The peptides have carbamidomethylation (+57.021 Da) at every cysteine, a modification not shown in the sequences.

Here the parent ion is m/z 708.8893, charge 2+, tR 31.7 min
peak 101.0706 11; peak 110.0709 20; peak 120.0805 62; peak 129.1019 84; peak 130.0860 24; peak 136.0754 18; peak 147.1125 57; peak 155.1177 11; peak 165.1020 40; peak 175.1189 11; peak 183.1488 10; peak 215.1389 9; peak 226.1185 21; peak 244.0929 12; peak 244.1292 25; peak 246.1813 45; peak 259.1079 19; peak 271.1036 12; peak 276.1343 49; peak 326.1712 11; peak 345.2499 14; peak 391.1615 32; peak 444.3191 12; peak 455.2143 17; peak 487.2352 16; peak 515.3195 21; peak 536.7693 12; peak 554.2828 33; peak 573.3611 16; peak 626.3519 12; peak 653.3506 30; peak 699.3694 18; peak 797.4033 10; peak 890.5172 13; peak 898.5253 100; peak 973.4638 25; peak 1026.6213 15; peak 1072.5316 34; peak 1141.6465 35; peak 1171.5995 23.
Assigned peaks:
- y1, 147.11
- y2, 246.18
- y3, 345.25
- y4, 444.32
- y5, 573.36
- y8, 898.53
- y9, 1026.62
- y10, 1141.65
- b2, 276.13
- b3, 391.16
- b8, 973.46
- b8^2, 487.24
- b9, 1072.53
- b9^2, 536.77
- b10, 1171.60
- y1-H2O, 129.10
- y1-NH3, 130.09
- y11-H2O^2, 626.35
- b2-NH3, 259.11
- internal QD, 244.09
- internal DK, 244.13
- internal PLD, 326.17
- internal PLDE, 455.21
- internal PLDEV, 554.28
- internal PLDEVV, 653.35
- immonium Q, 101.07
- immonium F, 120.08
Best candidate: FQDKPLDEVVVK, probability 99%
Elemental formula: C65H105N15O20
Precursor error: -1.4 ppm
Intensity explained: 79%
Bond coverage: 8 of 11
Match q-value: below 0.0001
Measured neutral mass: 1415.764 Da
Residues whose order the peaks leave open: F1-Q2, P5-D7

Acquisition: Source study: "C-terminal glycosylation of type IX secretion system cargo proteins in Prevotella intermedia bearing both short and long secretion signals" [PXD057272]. The sample material stems from Prevotella intermedia ATCC 25611 = DSM 20706. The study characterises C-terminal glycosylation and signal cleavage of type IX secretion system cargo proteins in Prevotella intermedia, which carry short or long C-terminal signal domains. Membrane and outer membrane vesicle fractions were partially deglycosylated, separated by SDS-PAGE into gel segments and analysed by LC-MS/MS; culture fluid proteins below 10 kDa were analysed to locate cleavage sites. The sample: strain: ATCC 25611; medium: brain-heart infusion and tryptic soy broth with hemin, vitamin K and cysteine; time: 24 h growth. Digestion was done with trypsin. The instrument used was Orbitrap Fusion Lumos.